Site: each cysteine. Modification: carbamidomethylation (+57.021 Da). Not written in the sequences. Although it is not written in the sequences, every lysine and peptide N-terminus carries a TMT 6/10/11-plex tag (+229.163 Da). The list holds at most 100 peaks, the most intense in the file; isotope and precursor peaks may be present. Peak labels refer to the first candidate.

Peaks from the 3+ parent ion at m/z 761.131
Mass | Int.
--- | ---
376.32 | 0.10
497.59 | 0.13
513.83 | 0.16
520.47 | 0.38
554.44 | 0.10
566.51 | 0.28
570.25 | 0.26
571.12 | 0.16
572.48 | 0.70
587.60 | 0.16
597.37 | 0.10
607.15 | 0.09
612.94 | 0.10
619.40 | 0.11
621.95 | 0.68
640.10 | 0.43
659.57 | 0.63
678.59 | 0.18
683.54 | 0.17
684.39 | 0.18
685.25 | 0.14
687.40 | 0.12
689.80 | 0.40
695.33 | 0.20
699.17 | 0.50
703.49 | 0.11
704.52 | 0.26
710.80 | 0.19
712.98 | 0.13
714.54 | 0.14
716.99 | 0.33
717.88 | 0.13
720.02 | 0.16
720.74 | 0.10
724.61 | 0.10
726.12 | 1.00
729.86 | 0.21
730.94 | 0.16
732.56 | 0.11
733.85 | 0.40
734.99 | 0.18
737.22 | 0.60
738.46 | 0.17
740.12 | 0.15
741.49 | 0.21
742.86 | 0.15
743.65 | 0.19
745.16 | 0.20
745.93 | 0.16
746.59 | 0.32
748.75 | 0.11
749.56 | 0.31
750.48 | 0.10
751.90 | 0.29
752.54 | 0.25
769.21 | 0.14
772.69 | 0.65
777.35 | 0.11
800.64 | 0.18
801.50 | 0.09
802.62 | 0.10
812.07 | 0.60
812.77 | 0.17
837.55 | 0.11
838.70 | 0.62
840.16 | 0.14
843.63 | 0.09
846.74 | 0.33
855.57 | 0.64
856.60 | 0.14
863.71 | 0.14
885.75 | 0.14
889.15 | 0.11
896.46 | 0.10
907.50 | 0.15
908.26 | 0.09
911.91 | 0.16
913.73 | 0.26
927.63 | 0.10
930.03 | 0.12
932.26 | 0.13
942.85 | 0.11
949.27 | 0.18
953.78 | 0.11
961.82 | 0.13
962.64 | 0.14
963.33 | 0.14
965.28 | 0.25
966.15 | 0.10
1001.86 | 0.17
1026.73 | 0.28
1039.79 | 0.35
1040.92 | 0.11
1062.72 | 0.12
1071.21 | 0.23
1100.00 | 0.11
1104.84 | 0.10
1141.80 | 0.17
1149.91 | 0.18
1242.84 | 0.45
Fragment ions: 376.32 is y1, 520.47 is y8(2+), 572.48 is y3, 621.95 is b9(2+), 659.57 is y4, 687.40 is b4, 699.17 is b11(2+), 741.49 is y12(2+), 746.59 is b12-H2O(2+), 772.69 is y5, 800.64 is b5, 801.50 is b5 13C, 812.07 is b13(2+), 846.74 is b14-H2O(2+), 855.57 is b14(2+), 885.75 is y6, 911.91 is y15(2+), 913.73 is b6, 942.85 is y7, 1026.73 is b7, 1039.79 is y8, 1040.92 is y8 13C, 1141.80 is b8, 1242.84 is b9
Call: ETQVILLDTPGIISPVK (secure, 99%)
PTMs: only the fixed ones
Calculated mass: 2280.3710 Da
Explained intensity: 36%
Backbone bonds with an ion: 13 of 16
Protein's organism: Mus musculus
Residues whose order the peaks leave open: E1-T2, Q3-V4, P15-V16

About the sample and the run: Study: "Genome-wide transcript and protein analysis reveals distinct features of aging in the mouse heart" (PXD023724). Organism: Mus musculus. Protease for the digest: trypsin. Precursors were fragmented using CID; instrument: Orbitrap Fusion. Fragments were measured at unit resolution, so match them within 0.5 m/z.